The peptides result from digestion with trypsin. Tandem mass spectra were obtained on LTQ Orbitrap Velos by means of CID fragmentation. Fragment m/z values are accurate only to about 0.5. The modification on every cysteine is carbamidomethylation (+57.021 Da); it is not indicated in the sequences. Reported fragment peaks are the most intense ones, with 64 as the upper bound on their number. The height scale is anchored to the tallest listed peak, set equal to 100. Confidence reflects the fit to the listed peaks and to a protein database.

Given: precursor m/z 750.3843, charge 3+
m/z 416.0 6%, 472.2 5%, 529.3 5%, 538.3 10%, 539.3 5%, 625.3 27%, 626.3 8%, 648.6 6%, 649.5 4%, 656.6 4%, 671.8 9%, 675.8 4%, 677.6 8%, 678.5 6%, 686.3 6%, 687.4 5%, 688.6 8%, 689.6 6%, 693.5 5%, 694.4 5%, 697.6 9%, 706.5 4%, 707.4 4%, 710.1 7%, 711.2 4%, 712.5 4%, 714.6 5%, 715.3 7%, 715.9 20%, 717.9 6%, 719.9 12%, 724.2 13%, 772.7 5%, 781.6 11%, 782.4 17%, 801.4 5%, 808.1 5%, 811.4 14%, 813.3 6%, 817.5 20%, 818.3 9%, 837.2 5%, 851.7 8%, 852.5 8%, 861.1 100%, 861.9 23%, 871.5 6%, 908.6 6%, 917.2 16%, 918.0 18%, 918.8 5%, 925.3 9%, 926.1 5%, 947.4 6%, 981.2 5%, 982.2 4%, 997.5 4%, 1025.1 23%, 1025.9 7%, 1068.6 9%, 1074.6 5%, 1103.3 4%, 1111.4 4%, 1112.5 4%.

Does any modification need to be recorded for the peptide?
Yes, it bears a heavy SILAC label on K11 and a heavy SILAC label on K22.

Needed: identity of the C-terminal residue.
Residue: lysine (K).

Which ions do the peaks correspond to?
b5 = 529.3, y6 = 538.3, y7 = 625.3, y7 M+1 = 626.3, y13²⁺ = 688.6, b13²⁺ = 719.9, y8 = 724.2, y15²⁺ = 782.4, y9 = 811.4, y16²⁺ = 817.5, y17²⁺ = 861.1, y18²⁺ = 918.0, y20²⁺ = 1025.1, y21²⁺ = 1068.6

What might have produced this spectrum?
1. LSSQISAGEEK[Label:13C(6)15N(2)]WNSVSPASAGK[Label:13C(6)15N(2)] (0.99)

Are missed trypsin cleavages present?
Missed cleavages: none.